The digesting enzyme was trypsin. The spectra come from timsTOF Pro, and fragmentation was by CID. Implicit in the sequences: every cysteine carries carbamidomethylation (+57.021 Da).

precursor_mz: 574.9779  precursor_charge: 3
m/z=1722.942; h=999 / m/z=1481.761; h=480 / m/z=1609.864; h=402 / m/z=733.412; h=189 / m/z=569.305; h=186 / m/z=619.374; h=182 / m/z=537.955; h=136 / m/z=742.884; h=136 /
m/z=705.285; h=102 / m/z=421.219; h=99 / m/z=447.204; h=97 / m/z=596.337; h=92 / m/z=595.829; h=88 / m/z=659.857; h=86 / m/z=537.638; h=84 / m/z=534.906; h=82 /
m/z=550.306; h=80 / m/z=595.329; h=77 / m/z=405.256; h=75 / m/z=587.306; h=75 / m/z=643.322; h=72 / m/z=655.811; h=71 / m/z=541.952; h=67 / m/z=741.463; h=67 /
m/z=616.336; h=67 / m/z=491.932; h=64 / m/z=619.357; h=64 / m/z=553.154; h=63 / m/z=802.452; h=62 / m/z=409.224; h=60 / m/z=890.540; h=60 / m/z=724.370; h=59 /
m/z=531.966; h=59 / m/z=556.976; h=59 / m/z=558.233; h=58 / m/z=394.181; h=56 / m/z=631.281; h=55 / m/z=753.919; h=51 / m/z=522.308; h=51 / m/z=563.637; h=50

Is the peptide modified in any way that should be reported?
Modifications to report: none.

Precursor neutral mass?
The value is 1721.912 Da, the product of (m/z − 1.00728) and 3.

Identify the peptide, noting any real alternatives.
IKYEGPSSKNPLAYR
ID confidence: 99%
Lower-ranked matches: none

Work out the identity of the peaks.
405.256 is b_3, 409.224 is y_3, 522.308 is y_4, 569.305 is p-NH3^3, 595.329 is y_11^2, 595.829 is y_11^2 13C, 619.357 is y_5, 659.857 is y_12^2, 733.412 is y_6, 1481.761 is y_13, 1609.864 is y_14, 1722.942 is p

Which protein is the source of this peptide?
Xylose isomerase (XYLA, Q9FKK7), residues 52 to 66; it is shared, with other genes numbering 3.

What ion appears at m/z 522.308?
The signal at m/z 522.308 is annotated y_4: the last 4 residues (LAYR), charge 1+.